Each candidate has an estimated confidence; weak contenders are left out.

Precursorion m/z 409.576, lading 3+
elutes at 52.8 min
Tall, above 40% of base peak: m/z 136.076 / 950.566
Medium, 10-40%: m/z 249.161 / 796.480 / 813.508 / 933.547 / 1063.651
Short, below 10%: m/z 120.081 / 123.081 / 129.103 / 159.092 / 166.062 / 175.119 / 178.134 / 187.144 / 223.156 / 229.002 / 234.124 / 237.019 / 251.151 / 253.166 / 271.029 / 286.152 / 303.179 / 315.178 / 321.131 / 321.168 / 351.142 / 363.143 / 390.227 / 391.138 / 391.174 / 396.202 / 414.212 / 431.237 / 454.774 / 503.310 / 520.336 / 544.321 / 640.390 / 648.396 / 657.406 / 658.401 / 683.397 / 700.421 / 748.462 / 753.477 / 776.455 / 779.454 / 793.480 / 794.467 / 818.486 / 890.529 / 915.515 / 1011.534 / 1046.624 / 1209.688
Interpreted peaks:
* 136.076 = immonium Y
* 175.119 = y1
* 223.156 = int IH-CO
* 249.161 = a2
* 251.151 = int IH
* 286.152 = y2-NH3
* 303.179 = y2
* 396.202 = b3-H2O
* 414.212 = b3
* 431.237 = y3
* 520.336 = int IHIR
* 544.321 = y4
* 683.397 = b5
* 700.421 = y5
* 779.454 = b6-NH3
* 796.480 = b6
* 813.508 = y6
* 933.547 = y7-NH3
* 950.566 = y7
* 1046.624 = y8-NH3
* 1063.651 = y8
Putative peptide: YIHIRIQQR (99%)
Chemical formula: C55H91N19O13; Calculated mass: 1225.7044 Da; Matched intensity: 82%; Backbone bonds with an ion: 8 of 8; Observed mass: 1225.706 Da

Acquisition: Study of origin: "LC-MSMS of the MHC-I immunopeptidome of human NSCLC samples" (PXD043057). Sample species: Homo sapiens. Experimental condition: material: lung tumor tissue; clinical group: non-small cell lung carcinoma; extract: MHC class I immunoprecipitation (W6/32), eluted peptides. Prep note: protease digestion skipped. The instrument used was orbitrap.